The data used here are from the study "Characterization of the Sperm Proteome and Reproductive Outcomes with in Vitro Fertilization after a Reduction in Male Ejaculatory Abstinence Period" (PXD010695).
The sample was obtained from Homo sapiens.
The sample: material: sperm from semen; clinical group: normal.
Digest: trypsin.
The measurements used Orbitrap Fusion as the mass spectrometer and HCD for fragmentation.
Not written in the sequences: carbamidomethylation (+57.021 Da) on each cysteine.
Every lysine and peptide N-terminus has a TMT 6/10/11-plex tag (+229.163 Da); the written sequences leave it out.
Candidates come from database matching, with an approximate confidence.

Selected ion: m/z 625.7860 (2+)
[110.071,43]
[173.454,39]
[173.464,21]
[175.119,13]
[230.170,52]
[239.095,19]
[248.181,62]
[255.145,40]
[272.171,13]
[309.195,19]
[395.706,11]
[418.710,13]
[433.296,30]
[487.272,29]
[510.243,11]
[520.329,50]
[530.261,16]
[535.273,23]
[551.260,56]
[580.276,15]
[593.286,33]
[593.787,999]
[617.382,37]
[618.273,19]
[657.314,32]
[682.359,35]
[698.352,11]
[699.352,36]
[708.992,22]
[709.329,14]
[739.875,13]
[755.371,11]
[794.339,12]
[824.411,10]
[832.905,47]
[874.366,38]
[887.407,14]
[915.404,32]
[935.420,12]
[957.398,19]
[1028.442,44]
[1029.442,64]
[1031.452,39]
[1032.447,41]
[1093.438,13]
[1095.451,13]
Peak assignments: 175.119 = y1; 272.171 = y2; 657.314 = y6; 874.366 = y8; 255.145 = y2-NH3; 530.261 = b3-CH4SO; 698.352 = b5-CH4SO; 755.371 = b6-CH4SO; 915.404 = b7-CH4SO; 593.787 = precursor-CH4SO++; 230.170 = tag ion
Putative IDs:
- M(+15.99)GCPAGCPR (prob. 90%)
PTMs: oxidation on M1; Precursor mass error: +0.5 ppm; Intensity explained: 56%; Bonds covered: 4 of 8; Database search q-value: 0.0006; Taxon: Homo sapiens; Precursor neutral mass: 1249.557 Da; Stretches of unproven order: G2-C3, P4-C7